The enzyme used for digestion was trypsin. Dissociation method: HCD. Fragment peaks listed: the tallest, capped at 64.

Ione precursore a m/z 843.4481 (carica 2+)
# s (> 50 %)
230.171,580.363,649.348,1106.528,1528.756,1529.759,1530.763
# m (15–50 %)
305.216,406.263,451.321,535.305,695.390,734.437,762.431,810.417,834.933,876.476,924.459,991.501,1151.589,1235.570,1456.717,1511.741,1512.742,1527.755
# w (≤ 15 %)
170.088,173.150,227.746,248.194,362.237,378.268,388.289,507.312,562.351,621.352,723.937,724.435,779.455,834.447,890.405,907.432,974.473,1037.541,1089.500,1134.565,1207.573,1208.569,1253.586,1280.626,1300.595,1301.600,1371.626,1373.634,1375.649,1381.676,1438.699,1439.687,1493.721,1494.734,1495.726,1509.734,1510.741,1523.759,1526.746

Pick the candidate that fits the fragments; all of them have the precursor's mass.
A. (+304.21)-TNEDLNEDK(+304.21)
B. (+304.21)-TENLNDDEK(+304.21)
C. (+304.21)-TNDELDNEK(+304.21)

B = (+304.21)-TENLNDDEK(+304.21). Matched b and y ions per candidate: 8 for A, 16 for B and 6 for C.

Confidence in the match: almost certain
Ion assignments: 580.363 [y2] | 1106.528 [b7] | 649.348 [b3] | 695.390 [y3] | 991.501 [b6] | 451.321 [y1] | 762.431 [b4] | 305.216 [intact tag] | 406.263 [b1] | 924.459 [y5] | 535.305 [b2] | 876.476 [b5] | 834.933 [parent-17^2] | 810.417 [y4] | 1235.570 [b8] | 734.437 [a4] | 1151.589 [y7] | 1037.541 [y6] | 1280.626 [y8] | 621.352 [a3] | 834.447 [parent-18^2] | 562.351 [y2-18] | 378.268 [a1] | 507.312 [a2] | 907.432 [y5-17] | 1089.500 [b7-17] | 1134.565 [y7-17] | 974.473 [b6-17] | 1208.569 [a8+i] | 1207.573 [a8]